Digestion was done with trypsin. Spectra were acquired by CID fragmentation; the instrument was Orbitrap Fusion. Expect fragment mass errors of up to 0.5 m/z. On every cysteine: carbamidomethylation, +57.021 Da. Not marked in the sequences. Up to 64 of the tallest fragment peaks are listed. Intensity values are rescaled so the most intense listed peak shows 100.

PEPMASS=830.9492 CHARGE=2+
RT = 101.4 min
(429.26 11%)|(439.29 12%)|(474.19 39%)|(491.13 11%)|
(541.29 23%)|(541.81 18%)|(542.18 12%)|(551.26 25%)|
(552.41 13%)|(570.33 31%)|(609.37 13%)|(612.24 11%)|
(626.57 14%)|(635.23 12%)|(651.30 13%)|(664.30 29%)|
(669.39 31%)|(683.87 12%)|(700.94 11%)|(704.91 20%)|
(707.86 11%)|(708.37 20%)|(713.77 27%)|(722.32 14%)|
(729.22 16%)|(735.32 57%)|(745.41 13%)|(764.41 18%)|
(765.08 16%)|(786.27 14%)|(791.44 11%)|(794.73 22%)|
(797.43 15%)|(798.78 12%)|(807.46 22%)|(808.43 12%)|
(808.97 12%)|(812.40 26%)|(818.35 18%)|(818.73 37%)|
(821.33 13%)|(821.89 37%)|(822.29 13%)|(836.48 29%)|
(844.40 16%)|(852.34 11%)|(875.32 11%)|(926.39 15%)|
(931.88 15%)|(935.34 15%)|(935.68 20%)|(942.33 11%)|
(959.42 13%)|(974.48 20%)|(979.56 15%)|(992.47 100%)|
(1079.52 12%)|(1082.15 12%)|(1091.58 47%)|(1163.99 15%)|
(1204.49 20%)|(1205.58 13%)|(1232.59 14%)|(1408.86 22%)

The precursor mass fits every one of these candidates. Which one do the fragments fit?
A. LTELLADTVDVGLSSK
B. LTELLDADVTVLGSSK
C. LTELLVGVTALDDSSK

C fits best.

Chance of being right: 0.99
Annotated peaks:
m/z 429.26: a4
m/z 439.29: b4-H2O
m/z 551.26: y5
m/z 570.33: b5
m/z 651.30: b6-H2O
m/z 664.30: y6
m/z 669.39: b6
m/z 708.37: b7-H2O
m/z 735.32: y7
m/z 807.46: b8-H2O
m/z 808.43: b8-H2O 13C
m/z 818.35: y8-H2O
m/z 821.89: precursor-H2O++
m/z 836.48: y8
m/z 935.34: y9
m/z 974.48: y10-H2O
m/z 979.56: b10-H2O
m/z 992.47: y10
m/z 1091.58: y11
m/z 1204.49: y12
m/z 1205.58: y12 13C